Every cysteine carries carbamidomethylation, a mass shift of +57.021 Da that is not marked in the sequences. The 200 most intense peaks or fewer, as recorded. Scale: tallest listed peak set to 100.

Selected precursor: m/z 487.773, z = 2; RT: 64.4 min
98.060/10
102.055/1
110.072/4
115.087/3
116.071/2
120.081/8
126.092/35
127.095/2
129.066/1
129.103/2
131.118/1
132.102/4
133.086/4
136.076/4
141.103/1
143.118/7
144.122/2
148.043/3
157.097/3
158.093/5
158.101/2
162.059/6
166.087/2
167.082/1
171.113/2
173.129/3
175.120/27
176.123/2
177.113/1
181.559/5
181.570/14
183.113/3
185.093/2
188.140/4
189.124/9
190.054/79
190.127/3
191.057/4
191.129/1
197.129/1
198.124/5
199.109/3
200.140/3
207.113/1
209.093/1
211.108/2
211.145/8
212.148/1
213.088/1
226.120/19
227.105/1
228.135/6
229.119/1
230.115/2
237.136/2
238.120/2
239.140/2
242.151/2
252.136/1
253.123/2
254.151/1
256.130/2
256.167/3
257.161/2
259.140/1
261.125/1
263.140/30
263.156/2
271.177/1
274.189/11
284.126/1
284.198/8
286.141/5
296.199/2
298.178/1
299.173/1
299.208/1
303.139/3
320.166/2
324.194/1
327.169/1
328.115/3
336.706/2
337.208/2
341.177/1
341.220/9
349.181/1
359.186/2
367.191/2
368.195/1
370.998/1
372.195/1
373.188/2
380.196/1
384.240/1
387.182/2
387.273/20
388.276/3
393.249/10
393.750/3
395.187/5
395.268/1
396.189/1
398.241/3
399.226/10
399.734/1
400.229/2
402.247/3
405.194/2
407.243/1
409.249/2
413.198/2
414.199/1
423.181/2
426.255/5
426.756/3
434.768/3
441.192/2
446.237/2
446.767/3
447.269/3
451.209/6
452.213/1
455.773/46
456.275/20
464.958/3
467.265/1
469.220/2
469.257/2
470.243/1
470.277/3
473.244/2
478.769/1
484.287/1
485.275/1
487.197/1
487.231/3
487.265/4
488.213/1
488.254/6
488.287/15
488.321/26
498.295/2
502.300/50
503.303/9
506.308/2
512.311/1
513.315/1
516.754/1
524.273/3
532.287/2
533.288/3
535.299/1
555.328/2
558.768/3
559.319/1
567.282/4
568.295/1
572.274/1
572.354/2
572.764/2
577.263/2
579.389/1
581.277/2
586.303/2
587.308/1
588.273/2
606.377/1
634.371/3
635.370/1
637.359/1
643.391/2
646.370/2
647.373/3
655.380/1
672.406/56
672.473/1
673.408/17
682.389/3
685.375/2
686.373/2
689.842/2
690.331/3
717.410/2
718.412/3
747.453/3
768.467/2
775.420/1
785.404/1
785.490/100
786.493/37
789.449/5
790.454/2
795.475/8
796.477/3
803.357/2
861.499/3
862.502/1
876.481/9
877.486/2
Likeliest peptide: (ac)-M(ox)LK(ac)DLVR (99%)
PTMs: acetylation on the N-terminus, oxidation on M1 and acetylation on K3
Chemical formula: C42H75N11O13S
Monoisotopic mass: 973.5267 Da
Source protein: ER membrane protein complex subunit 2 (EMC2, P47133)
Location: 1-7
Neutral mass: 973.531 Da
Order taken from the database: none
Annotation:
  785.49 y6
  190.05 b1
  672.41 y5
  502.30 y4
  455.77 p-CH4SO^2
  786.49 y6+i
  126.09 immonium K(ac)-NH3
  175.12 y1
  387.27 y3
  456.28 p-CH4SO^2+i
  673.41 y5+i
  274.19 y2
  393.25 y6^2
  399.23 LK(ac)D internal
  503.30 y4+i
  284.20 LK(ac) internal
  143.12 immonium K(ac)
  162.06 a1
  158.09 y1-NH3
  286.14 K(ac)D internal
  191.06 b1+i
  303.14 b2
  524.27 b4-CH4SO
  393.75 y6^2+i
  388.28 y3+i
  239.14 b2-CH4SO
  400.23 LK(ac)D internal+i
  498.30 K(ac)DLV internal
  473.24 b3
  588.27 b4
  336.71 y5^2
  768.47 y6-NH3
  409.25 b3-CH4SO
  176.12 y1+i
  127.10 immonium K(ac)-NH3+i
  144.12 immonium K(ac)+i
  337.21 y5^2+i
  257.16 y2-NH3
  485.28 y4-NH3
  637.36 b5-CH4SO
  478.77 p-H2O^2
  512.31 LK(ac)DL internal
  384.24 y6-H2O^2
  655.38 y5-NH3
  229.12 DL internal
  484.29 y4-H2O

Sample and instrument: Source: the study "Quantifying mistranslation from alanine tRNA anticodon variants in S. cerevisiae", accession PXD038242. Origin (species): Saccharomyces cerevisiae. The sample: material: cells; medium: medium lacking leucine and uracil. Protein digestion was performed with trypsin. Tandem mass spectra were obtained on Orbitrap Eclipse by means of HCD fragmentation.